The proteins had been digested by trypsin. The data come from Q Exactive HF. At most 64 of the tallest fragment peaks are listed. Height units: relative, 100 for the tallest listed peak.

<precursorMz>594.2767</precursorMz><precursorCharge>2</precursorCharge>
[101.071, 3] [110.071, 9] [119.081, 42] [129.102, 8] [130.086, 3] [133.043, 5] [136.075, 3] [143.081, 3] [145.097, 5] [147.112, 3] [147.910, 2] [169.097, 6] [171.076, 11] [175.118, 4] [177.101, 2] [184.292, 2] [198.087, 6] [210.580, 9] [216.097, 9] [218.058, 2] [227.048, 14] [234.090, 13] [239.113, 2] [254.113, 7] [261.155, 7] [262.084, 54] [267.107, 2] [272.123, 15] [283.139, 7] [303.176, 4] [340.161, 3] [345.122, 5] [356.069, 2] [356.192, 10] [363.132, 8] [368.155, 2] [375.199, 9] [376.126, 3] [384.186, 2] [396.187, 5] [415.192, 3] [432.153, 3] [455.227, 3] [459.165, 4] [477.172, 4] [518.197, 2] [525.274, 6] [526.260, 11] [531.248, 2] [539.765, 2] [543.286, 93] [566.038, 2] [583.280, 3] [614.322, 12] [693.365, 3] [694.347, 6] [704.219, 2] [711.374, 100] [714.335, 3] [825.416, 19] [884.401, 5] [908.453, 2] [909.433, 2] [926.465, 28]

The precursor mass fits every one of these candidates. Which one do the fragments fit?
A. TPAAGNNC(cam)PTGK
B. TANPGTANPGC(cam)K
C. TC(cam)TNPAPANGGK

C.

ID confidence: 0.99
Assignments: 147.11 (y1), 261.16 (y3), 375.20 (y4), 543.29 (y6), 614.32 (y7), 711.37 (y8), 356.19 (y8²⁺), 825.42 (y9), 926.47 (y10), 262.08 (b2), 363.13 (b3), 477.17 (b4), 129.10 (y1-H2O), 130.09 (y1-NH3), 526.26 (y6-NH3), 694.35 (y8-NH3), 908.45 (y10-H2O), 909.43 (y10-NH3), 455.23 (y10-NH3²⁺), 345.12 (b3-H2O), 459.17 (b4-H2O), 234.09 (a2), 169.10 (internal PA), 198.09 (internal TN-H2O), 216.10 (internal TN), 283.14 (internal NPA), 340.16 (internal PANG), 376.13 (internal C(cam)TN), 384.19 (internal TNPA), 133.04 (C(cam) immonium)